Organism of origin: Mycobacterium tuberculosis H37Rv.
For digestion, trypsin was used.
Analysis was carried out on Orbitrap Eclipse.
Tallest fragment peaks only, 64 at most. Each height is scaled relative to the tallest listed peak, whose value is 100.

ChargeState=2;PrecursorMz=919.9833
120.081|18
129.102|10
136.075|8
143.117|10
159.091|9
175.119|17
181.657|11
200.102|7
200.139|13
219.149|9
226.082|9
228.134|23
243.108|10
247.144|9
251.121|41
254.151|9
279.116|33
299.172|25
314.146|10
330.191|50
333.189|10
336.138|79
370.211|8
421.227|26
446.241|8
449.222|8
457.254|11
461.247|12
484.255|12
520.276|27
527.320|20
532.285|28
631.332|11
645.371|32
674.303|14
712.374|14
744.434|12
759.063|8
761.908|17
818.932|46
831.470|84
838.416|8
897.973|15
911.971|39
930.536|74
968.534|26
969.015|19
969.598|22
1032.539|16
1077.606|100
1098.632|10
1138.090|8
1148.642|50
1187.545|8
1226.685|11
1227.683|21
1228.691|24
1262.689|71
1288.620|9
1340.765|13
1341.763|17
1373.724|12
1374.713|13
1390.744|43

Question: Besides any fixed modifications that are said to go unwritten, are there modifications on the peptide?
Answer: No reportable modification.

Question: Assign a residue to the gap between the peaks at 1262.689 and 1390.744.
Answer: Taking the difference yields 128.055, in agreement with glutamine (Q), residue mass 128.059.

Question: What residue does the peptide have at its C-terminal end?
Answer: Residue: arginine (R).

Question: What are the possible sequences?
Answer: MFGIQNAFVSVLAQGTR
Posterior probability: 99%

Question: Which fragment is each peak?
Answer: 120.081 = F immonium; 175.119 = y1; 200.102 = internal AQ; 219.149 = internal FV-CO; 243.108 = internal QN; 247.144 = internal FV; 251.121 = a2; 279.116 = b2; 299.172 = internal GIQ; 314.146 = internal QNA; 333.189 = y3; 336.138 = b3; 370.211 = internal LAQG; 421.227 = a4; 446.241 = internal FGIQ; 449.222 = b4; 457.254 = y9-NH3++; 461.247 = y4; 532.285 = y5; 645.371 = y6; 674.303 = b6-NH3; 744.434 = y7; 831.470 = y8; 930.536 = y9; 1077.606 = y10; 1148.642 = y11; 1262.689 = y12; 1373.724 = y13-NH3; 1390.744 = y13

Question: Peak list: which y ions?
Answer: y1, y3, y4, y5, y6, y7, y8, y9, y10, y11, y12 and y13.

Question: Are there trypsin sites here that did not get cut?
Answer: There are none.

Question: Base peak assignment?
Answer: m/z 1077.606 represents y10, namely the last 10 residues (FVSVLAQGTR), charge 1+.

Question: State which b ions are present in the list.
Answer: b2, b3 and b4.